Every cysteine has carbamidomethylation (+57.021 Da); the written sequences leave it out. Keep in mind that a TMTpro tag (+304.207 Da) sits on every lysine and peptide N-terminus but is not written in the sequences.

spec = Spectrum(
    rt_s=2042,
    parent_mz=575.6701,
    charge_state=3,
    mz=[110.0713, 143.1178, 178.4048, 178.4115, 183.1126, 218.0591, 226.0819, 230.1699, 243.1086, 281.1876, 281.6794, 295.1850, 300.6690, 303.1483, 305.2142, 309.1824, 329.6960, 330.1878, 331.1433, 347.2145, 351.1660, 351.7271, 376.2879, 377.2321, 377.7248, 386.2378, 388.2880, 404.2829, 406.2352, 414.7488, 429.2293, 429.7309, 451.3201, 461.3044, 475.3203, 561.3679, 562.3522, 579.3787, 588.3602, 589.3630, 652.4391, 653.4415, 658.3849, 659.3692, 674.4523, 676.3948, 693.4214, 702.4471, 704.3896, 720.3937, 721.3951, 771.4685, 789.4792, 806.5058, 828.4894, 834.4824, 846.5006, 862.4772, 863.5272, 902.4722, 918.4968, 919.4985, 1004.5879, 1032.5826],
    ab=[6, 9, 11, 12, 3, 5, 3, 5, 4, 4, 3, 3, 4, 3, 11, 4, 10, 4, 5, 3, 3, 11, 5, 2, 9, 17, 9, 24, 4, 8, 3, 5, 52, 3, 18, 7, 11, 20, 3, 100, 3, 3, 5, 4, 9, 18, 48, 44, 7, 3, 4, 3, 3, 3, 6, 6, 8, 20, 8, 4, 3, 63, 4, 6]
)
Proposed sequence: VANLCGINQK
Estimated probability: 99%
Modifications: only the fixed ones
Elemental formula: C62[13C]14H131N17[15N]4O21S
Error: -0.9 ppm
Matched intensity: 72%
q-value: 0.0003
Observed mass: 1723.988 Da
Residues the ladder does not order: none
Annotated peaks: 218.0591 (internal-CG), 243.1086 (internal-NQ), 281.6794 (y2-NH3 2+), 305.2142 (cleaved tag), 331.1433 (internal-LCG), 347.2145 (y3 2+), 376.2879 (a1), 404.2829 (b1), 451.3201 (y1), 475.3203 (b2), 561.3679 (a3), 562.3522 (y2-NH3), 579.3787 (y2), 589.3630 (b3), 674.4523 (a4), 676.3948 (y3-NH3), 693.4214 (y3), 702.4471 (b4), 789.4792 (y4-NH3), 806.5058 (y4), 834.4824 (a5), 846.5006 (y5-NH3), 862.4772 (b5), 863.5272 (y5), 902.4722 (b6-NH3), 919.4985 (b6), 1004.5879 (a7), 1032.5826 (b7)

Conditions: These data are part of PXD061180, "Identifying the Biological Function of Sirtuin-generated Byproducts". Organism(s): Homo sapiens. Sample conditions: strain: HCT116; material: cell lysate; extract: soluble fraction after 48-58 °C heat gradient; multiplexed treatments: water control, O-acetyl-ADP-ribose, ADP-ribose, nicotinamide, NAD, AMP (1 mM each). Protease for the digest: trypsin. MS/MS on Orbitrap Fusion Lumos, fragmentation by HCD.